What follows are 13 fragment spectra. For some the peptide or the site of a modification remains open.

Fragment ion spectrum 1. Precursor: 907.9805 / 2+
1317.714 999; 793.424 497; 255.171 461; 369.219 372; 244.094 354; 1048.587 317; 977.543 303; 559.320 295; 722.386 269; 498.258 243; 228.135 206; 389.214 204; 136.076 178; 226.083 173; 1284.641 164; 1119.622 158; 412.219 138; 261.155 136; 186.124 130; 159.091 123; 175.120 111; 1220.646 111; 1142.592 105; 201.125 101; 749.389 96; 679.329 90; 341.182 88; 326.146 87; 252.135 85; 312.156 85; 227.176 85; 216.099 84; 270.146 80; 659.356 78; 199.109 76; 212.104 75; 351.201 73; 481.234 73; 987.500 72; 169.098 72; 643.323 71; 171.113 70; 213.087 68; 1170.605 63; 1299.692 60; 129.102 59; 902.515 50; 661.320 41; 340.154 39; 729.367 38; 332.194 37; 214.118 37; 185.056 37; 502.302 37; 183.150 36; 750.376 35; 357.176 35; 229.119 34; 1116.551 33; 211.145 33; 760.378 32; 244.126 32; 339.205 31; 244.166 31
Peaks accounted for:
- y_2 +NK, 261.155
- y_3 +A, 332.194
- y_4 +G, 389.214
- y_5 +L, 502.302
- y_6 +G, 559.320
- y_7 +Y, 722.386
- y_8 +A, 793.424
- y_10 +AI, 977.543
- y_11 +A, 1048.587
- y_12 +A, 1119.622
- y_13 +T, 1220.646
- y_14 +P, 1317.714
- y_14 2+, 659.356
- b_2 +[Formyl]-II, 255.171
- b_3 +N, 369.219
- b_4 +E, 498.258
- y_1-H2O, 129.102
- y_2-NH3, 244.126
- y_14-H2O, 1299.692
- b_3-H2O, 351.201
- b_4-NH3, 481.234
- b_6-NH3, 679.329
- b_7-H2O, 749.389
- b_7-NH3, 750.376
- a_2, 227.176
- internal GL, 171.113
- internal PT, 199.109
- internal AAA, 214.118
- internal NE-CO, 216.099
- internal NE-H2O, 226.083
- internal IN, 228.135
- internal NE, 244.094
- internal PTA-H2O, 252.135
- internal PTA, 270.146
- internal PTAA, 341.182
- internal INE, 357.176
- internal PTAAA, 412.219
- imm Y, 136.076
Putative peptide: [Formyl]-IINEPTAAAIAYGLGANK (80%)

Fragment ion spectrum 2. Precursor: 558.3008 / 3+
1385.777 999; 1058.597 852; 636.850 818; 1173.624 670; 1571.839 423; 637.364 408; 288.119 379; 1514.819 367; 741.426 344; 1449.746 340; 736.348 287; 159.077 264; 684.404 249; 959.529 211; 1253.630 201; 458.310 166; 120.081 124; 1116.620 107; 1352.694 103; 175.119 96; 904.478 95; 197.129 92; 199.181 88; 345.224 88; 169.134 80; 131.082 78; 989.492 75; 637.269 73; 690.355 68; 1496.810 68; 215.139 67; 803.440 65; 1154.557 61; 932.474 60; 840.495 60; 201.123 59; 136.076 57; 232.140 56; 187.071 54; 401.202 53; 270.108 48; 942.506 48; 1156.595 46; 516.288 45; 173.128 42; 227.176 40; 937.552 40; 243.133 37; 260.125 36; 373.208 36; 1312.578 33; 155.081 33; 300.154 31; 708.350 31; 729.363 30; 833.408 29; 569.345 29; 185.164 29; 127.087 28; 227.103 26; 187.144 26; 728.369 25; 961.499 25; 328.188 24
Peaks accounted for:
- y_1 +R, 175.119
- y_2 +G, 232.140
- y_3 +L, 345.224
- y_4 +L, 458.310
- y_6 +PE, 684.404
- y_7 +G, 741.426
- y_8 +V, 840.495
- y_9 +P, 937.552
- y_11 +D[Cation:Na]V, 1173.624
- y_12 2+ +V, 636.850
- y_13 +I, 1385.777
- y_14 +E, 1514.819
- y_15 +G, 1571.839
- b_2 +TG, 159.077
- b_3 +E, 288.119
- b_4 +I, 401.202
- b_7 +VD[Cation:Na]V, 736.348
- b_8 +P, 833.408
- b_9 +V, 932.474
- b_10 +G, 989.492
- y_5-H2O, 569.345
- y_11-NH3, 1156.595
- y_14-H2O, 1496.810
- b_3-H2O, 270.108
- a_2, 131.082
- a_3, 260.125
- a_4, 373.208
- a_7, 708.350
- a_9, 904.478
- a_10, 961.499
- internal GP-CO, 127.087
- internal GP, 155.081
- internal VP-CO, 169.134
- internal GE, 187.071
- internal VP, 197.129
- internal LL-CO, 199.181
- internal EI-CO, 215.139
- internal PE, 227.103
- internal LL, 227.176
- internal EI, 243.133
- internal GEI, 300.154
Putative peptide: TGEIVDVPVGPELLGR, carrying a sodium ion in place of a proton (+21.982 Da) at an undetermined site (90%)

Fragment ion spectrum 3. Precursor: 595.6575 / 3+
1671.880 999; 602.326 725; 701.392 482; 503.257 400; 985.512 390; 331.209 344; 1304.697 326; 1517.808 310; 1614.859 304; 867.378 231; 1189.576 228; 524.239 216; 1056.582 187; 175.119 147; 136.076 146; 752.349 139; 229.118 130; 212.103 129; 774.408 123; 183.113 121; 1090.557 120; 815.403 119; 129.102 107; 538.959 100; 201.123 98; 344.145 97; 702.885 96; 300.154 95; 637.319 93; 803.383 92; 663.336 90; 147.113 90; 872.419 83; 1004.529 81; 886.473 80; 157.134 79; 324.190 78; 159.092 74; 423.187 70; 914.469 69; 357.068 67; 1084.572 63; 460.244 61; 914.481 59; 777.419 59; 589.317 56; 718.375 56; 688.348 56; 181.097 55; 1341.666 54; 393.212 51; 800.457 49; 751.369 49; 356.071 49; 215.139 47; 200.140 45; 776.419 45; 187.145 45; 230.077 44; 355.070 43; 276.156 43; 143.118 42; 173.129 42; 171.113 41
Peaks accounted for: none
Putative peptide: not identified

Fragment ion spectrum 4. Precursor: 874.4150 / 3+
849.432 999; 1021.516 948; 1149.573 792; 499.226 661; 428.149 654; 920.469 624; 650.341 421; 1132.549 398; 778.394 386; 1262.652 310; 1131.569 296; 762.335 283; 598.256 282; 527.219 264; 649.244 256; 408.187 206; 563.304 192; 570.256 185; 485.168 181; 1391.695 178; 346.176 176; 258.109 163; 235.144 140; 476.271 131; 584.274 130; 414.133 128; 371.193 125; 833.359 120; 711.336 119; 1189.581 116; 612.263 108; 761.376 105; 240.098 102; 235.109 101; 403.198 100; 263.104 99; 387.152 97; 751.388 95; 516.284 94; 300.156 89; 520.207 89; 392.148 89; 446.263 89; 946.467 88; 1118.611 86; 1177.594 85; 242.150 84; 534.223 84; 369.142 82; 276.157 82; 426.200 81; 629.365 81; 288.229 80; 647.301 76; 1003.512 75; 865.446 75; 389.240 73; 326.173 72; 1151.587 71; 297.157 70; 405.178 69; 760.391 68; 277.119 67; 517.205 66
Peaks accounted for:
- y_2 +EK, 276.157
- y_3 +L, 389.240
- y_4 +S, 476.271
- y_5 +S, 563.304
- y_6 +S, 650.341
- y_7 +Q, 778.394
- y_8 +A, 849.432
- y_9 +A, 920.469
- y_10 +T, 1021.516
- y_11 +Q, 1149.573
- y_12 +I, 1262.652
- y_13 +E, 1391.695
- y_14 2+ +Q, 760.391
- b_3 +LC[Trioxidation]Y, 428.149
- b_4 +V, 527.219
- b_5 +A, 598.256
- b_6 +L, 711.336
- y_7-NH3, 761.376
- y_10-H2O, 1003.512
- y_11-H2O, 1131.569
- y_11-NH3, 1132.549
- y_14-H2O 2+, 751.388
- a_4, 499.226
- a_5, 570.256
- internal DF-CO, 235.109
- internal EQ-H2O, 240.098
- internal IQ, 242.150
- internal EQ, 258.109
- internal DF, 263.104
- internal FE, 277.119
- internal ALD, 300.156
- internal EQE-H2O, 369.142
- internal QEI, 371.193
- internal EQE, 387.152
- internal DFE, 392.148
- internal FEQ, 405.178
- internal C[Trioxidation]YV, 414.133
- internal C[Trioxidation]YVA, 485.168
- internal DFEQ, 520.207
- internal FEQE, 534.223
Putative peptide: LC[Trioxidation]YVALDFEQEIQTAAQSSSLEK (85%)

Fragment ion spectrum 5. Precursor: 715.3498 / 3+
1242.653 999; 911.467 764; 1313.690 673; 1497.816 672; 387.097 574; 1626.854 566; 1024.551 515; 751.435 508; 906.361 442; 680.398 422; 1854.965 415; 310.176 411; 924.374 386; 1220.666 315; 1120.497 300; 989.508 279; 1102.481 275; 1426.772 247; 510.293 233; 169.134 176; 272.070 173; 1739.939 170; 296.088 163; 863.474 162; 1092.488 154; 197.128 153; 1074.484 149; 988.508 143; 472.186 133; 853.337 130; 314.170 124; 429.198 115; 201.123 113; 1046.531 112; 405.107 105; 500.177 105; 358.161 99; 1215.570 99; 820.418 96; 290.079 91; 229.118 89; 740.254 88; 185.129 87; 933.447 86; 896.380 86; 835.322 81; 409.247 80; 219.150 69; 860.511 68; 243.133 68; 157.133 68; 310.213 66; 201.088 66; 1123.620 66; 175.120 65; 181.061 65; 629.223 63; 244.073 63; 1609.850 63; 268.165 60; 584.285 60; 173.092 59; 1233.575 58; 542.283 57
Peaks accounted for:
- y_2 +YK, 310.176
- y_3 +V, 409.247
- y_4 +T, 510.293
- y_6 +GI, 680.398
- y_7 +A, 751.435
- y_8 +C[Carbamidomethyl], 911.467
- y_9 +L, 1024.551
- y_10 +V, 1123.620
- y_11 +P, 1220.666
- y_15, 1626.854
- y_16 +L, 1739.939
- y_17 +D, 1854.965
- b_2 +EC[Carbamidomethyl], 290.079
- b_3 +D, 405.107
- b_6 +LE[Cation:Na]A, 740.254
- b_7 +I, 853.337
- b_8 +A, 924.374
- b_10 +PV, 1120.497
- b_11 +L, 1233.575
- b_2-H2O, 272.070
- b_3-H2O, 387.097
- b_4-H2O, 500.177
- b_7-H2O, 835.322
- b_8-H2O, 906.361
- b_10-H2O, 1102.481
- b_11-H2O, 1215.570
- a_8, 896.380
- internal AI-CO, 157.133
- internal PV-CO, 169.134
- internal AI, 185.129
- internal PV, 197.128
- internal TV, 201.123
- internal DL, 229.118
- internal APV, 268.165
- internal PVL, 310.213
Putative peptide: EC[Carbamidomethyl]DLEAIAPVLC[Carbamidomethyl]AGITVYK and a sodium ion in place of a proton (+21.982 Da), position not fixed by the fragments (90%)

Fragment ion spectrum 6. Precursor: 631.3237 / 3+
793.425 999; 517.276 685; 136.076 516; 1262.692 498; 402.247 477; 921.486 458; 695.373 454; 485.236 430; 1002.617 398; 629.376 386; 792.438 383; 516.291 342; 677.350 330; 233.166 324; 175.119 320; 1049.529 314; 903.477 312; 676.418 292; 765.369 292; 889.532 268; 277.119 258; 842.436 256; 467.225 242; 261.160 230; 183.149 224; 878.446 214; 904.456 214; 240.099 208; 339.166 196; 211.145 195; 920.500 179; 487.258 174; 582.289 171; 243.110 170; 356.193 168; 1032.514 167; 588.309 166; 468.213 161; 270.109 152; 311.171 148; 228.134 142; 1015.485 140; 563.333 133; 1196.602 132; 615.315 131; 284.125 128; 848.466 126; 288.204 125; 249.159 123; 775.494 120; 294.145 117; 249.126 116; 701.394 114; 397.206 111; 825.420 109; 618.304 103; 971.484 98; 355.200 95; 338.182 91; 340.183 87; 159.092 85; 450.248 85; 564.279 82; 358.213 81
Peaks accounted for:
- y_1 +R, 175.119
- y_2 +L, 288.204
- y_3 +N, 402.247
- y_4 +N, 516.291
- y_5 +I, 629.376
- y_6 +Y, 792.438
- y_7 +Q, 920.500
- y_9 +FE, 1196.602
- y_14 3+, 588.309
- b_2 +QN, 243.110
- b_3 +L, 356.193
- b_4 +E, 485.236
- b_5 +P, 582.289
- b_6 +L, 695.373
- b_7 +F, 842.436
- b_8 +E, 971.484
- y_7-NH3, 903.477
- y_8-NH3, 1032.514
- b_3-H2O, 338.182
- b_3-NH3, 339.166
- b_4-H2O, 467.225
- b_4-NH3, 468.213
- b_5-H2O, 564.279
- b_7-NH3, 825.420
- internal PL-CO, 183.149
- internal PL, 211.145
- internal NL, 228.134
- internal LF-CO, 233.166
- internal LF, 261.160
- internal FE, 277.119
- internal PLF, 358.213
- internal EPLF, 487.258
- internal PLFEQ, 615.315
- imm Y, 136.076
Putative peptide: QNLEPLFEQYINNLR selected as M+1 (90%)

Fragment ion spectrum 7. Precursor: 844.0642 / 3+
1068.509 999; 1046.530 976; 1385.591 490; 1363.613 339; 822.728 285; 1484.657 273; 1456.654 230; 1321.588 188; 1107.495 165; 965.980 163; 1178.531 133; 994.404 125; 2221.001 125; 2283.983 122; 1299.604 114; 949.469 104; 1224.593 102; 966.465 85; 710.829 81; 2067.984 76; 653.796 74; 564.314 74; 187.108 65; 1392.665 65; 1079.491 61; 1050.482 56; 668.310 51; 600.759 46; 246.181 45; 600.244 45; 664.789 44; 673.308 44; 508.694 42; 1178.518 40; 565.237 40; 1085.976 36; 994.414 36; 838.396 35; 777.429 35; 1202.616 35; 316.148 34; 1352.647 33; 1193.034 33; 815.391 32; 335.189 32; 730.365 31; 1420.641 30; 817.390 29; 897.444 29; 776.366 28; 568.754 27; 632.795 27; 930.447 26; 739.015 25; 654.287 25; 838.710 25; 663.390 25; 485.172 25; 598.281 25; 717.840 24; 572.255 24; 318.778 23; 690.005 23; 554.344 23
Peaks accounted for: none
Putative peptide: no peptide assigned

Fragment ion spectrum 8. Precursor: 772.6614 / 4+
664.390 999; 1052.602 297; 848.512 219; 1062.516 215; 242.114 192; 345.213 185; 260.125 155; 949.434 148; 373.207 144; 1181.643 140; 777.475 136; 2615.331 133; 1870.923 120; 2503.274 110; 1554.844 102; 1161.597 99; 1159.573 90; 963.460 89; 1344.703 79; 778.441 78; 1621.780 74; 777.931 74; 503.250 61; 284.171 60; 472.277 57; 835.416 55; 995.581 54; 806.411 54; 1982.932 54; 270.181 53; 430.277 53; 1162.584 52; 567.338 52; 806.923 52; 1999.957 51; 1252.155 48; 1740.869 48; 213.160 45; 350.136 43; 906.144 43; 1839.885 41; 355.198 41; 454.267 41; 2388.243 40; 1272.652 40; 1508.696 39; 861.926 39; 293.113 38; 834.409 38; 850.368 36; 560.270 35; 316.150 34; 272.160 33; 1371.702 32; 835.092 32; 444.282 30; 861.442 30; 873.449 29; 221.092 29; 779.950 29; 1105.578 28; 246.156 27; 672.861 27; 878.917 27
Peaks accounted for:
- y_2 +AR, 246.156
- y_4 +AI, 430.277
- y_5 +H, 567.338
- y_5 2+, 284.171
- y_6 +P, 664.390
- y_7 +L, 777.475
- y_8 +A, 848.512
- y_9 +F, 995.581
- y_10 +G, 1052.602
- y_11 +E, 1181.643
- y_12 +Y, 1344.703
- y_12 2+, 672.861
- y_14 +PI, 1554.844
- y_14 2+, 777.931
- y_23, 2388.243
- y_24 +D, 2503.274
- y_24 2+, 1252.155
- y_24 3+, 835.092
- b_3 +TTG, 260.125
- b_4 +I, 373.207
- b_5 +V, 472.277
- b_3-H2O, 242.114
- b_4-H2O, 355.198
- b_5-H2O, 454.267
- b_17-H2O 2+, 806.923
- a_4, 345.213
- a_5, 444.282
- internal IV, 213.160
- internal GIV, 270.181
- internal TGI, 272.160
- internal YE, 293.113
- internal YEG, 350.136
- internal PIYE, 503.250
- internal PIYEG, 560.270
Putative peptide: TTGIVLDS[Dehydrated]GDGVTHVVPIYEGFALPHAIAR (25%) or TTGIVLDSGDGVT[Dehydrated]HVVPIYEGFALPHAIAR (25%) or TTGIVLDSGD[Dehydrated]GVTHVVPIYEGFALPHAIAR (20%) or TTGIVLD[Dehydrated]SGDGVTHVVPIYEGFALPHAIAR (10%)
The site of the modification is ambiguous.

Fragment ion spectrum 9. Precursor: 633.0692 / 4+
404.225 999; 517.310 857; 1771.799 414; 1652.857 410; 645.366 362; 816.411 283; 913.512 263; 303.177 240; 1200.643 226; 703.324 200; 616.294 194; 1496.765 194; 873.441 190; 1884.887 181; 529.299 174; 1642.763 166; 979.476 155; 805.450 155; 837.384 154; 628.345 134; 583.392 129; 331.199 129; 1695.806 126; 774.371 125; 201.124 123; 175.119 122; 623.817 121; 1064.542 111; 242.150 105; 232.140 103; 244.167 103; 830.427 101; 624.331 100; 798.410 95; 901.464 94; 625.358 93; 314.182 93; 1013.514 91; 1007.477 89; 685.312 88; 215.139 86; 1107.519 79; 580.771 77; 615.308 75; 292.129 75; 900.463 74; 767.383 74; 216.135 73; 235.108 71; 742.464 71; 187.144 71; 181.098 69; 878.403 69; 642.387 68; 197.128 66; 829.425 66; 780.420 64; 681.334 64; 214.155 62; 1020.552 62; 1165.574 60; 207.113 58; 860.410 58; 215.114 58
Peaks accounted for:
- y_1 +R, 175.119
- y_2 +G, 232.140
- y_3 +A, 303.177
- y_4 +T, 404.225
- y_5 +I, 517.310
- y_6 +Q, 645.366
- b_2 +SK, 216.135
- b_6, 616.294
- b_7 +S, 703.324
- b_8 +L, 816.411
- b_9 +Y, 979.476
- b_10 +Q, 1107.519
- b_14, 1642.763
- b_15 +E, 1771.799
- b_16 +L, 1884.887
- y_2-NH3, 215.114
- y_6-NH3, 628.345
- y_6-H2O 2+, 314.182
- y_13-NH3 2+, 767.383
- b_7-H2O, 685.312
- b_8-H2O, 798.410
- internal IT-CO, 187.144
- internal IT-H2O, 197.128
- internal SL, 201.124
- internal LQ-CO, 214.155
- internal IT, 215.139
- internal LQ, 242.150
- internal YQ, 292.129
Putative peptide: SKAEAESLYQS[Formyl]KYEELQITAGR (65%) or SKAEAESLYQSK[Formyl]YEELQITAGR (15%)
The site of the modification is ambiguous.

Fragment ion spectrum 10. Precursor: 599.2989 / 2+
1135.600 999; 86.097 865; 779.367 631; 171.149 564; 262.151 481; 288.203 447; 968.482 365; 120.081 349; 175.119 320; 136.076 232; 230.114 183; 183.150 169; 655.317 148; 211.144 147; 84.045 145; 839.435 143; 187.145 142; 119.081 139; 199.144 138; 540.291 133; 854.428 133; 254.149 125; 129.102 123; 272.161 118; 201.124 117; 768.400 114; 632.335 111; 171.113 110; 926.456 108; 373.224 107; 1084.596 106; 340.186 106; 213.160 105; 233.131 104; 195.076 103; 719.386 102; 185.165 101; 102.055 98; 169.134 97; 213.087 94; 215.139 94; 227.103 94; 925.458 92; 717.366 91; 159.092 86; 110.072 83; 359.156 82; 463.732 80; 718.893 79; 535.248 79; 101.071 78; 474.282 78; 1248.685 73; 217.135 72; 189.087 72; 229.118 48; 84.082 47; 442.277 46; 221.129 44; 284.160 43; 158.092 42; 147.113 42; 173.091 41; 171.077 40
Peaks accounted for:
- y_1 +R, 175.119
- y_4 +FFA, 540.291
- y_5 +D, 655.317
- y_6 +I, 768.400
- y_7 +A, 839.435
- y_8 +E, 968.482
- b_2 +TQ, 230.114
- b_3 +E, 359.156
- y_1-NH3, 158.092
- b_2-NH3, 213.087
- imm E-H2O, 84.045
- imm L/I, 86.097
- imm Q, 101.071
- imm E, 102.055
- imm F, 120.081
Putative peptide: TQEAIDFFAR (99%)

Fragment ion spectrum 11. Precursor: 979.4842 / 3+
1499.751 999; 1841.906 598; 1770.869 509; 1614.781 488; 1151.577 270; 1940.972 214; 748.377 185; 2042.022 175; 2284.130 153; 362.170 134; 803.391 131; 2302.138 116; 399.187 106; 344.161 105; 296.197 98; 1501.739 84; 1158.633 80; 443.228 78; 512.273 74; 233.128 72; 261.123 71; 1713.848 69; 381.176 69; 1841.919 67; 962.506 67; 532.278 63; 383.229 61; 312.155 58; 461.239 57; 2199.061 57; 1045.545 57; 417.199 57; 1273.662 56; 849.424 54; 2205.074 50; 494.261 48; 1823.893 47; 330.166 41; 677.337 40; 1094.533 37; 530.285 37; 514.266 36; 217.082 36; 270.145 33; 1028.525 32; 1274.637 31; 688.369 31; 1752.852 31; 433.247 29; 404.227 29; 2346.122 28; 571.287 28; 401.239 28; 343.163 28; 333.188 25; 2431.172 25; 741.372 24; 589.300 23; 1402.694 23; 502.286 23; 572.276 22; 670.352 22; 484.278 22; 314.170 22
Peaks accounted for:
- y_3 +ASR, 333.188
- y_4 +A, 404.227
- y_6 +C[Carbamidomethyl]L, 677.337
- y_7 +A, 748.377
- y_8 +T, 849.424
- y_9 +L, 962.506
- b_4, 401.239
- b_5 +E, 530.285
- y_6-H2O 2+, 330.166
- b_3-H2O, 296.197
- b_4-H2O, 383.229
- b_5-H2O, 512.273
- a_5, 502.286
Putative peptide: LSLSEPYTVAGVDPEDLM[Carbamidomethyl]LTAC[Carbamidomethyl]LAASR (35%)

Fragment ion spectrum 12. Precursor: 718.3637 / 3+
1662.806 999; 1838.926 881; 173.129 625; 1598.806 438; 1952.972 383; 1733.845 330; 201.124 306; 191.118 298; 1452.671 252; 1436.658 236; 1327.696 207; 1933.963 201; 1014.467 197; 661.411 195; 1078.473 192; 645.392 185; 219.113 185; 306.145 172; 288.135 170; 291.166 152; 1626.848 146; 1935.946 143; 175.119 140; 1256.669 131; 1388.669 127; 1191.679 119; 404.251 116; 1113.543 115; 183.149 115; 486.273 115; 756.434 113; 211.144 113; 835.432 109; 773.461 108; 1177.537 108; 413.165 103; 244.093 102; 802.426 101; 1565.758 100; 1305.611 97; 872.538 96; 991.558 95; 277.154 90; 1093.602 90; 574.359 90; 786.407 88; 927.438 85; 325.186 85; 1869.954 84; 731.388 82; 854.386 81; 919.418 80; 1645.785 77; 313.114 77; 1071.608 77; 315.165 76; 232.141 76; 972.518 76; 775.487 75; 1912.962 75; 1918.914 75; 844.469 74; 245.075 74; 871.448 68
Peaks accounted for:
- y_3 +SGK, 291.166
- y_4 +L, 404.251
- y_6 +GI, 574.359
- y_7 +A, 645.392
- y_8 +Q, 773.461
- y_12, 1071.608
- y_17, 1626.848
- y_18 2+ +D, 871.448
- y_19 +P, 1838.926
- y_20 +N, 1952.972
- b_2 +SI, 201.124
- b_3 +N, 315.165
- b_9, 919.418
- y_8-NH3, 756.434
- y_20-NH3, 1935.946
- a_2, 173.129
- internal INP, 325.186
Putative peptide: SINPDEAVAYGAAVQAGILSGK plus a sodium ion in place of a proton (+21.982 Da), site not determined (90%)

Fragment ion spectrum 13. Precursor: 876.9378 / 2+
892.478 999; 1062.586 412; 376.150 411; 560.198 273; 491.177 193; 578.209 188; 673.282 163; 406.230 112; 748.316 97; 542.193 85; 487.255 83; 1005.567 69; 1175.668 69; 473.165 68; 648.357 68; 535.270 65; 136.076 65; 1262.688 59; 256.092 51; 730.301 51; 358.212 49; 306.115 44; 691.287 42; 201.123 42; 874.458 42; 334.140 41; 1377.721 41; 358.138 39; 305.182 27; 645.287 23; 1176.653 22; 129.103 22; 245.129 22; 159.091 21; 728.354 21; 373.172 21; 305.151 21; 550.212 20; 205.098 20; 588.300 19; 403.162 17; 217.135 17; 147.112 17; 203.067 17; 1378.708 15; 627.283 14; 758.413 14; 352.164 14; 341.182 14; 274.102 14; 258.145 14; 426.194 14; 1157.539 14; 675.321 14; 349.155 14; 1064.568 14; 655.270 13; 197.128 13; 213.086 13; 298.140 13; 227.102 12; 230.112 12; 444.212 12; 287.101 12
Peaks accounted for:
- y_1 +K, 147.112
- y_3 +SA, 305.182
- y_4 +T, 406.230
- y_5 +E, 535.270
- y_6 +L, 648.357
- y_8 +PF, 892.478
- y_9 +I, 1005.567
- y_10 +G, 1062.586
- y_11 +L, 1175.668
- y_12 +S, 1262.688
- y_13 +D, 1377.721
- b_3 +[Formyl]-EFA, 376.150
- b_4 +D, 491.177
- b_5 +S, 578.209
- b_6 +L, 691.287
- b_7 +G, 748.316
- y_1-H2O, 129.103
- y_2-NH3, 201.123
- y_8-H2O, 874.458
- b_2-H2O, 287.101
- b_3-H2O, 358.138
- b_4-H2O, 473.165
- b_5-H2O, 560.198
- b_6-H2O, 673.282
- b_7-H2O, 730.301
- a_5, 550.212
- internal DS, 203.067
- internal PF-CO, 217.135
- internal PF, 245.129
- internal ADS-H2O, 256.092
- internal SLG, 258.145
- internal ADS, 274.102
- internal FAD, 334.140
- internal IPF, 358.212
- internal DSLG, 373.172
- internal PFLE, 487.255
- internal PFLET, 588.300
Putative peptide: [Formyl]-EFADSLGIPFLETSAK (90%)

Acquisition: In terms of species, the sample is from Sordaria macrospora. The study asks which proteins interact with the putative nucleoporin POM33 in Sordaria macrospora, and whether it anchors the STRIPAK complex. TagRFP-T pulldowns from a POM33-TagRFP-T complemented deletion strain were compared with a free TagRFP-T control strain, with three biological replicates in two independent experiments, followed by label-free quantification. Digest: trypsin. Instrument for these spectra: Q Exactive HF. Multiply charged fragments may be listed at their singly charged m/z, since the data were charge-deconvoluted.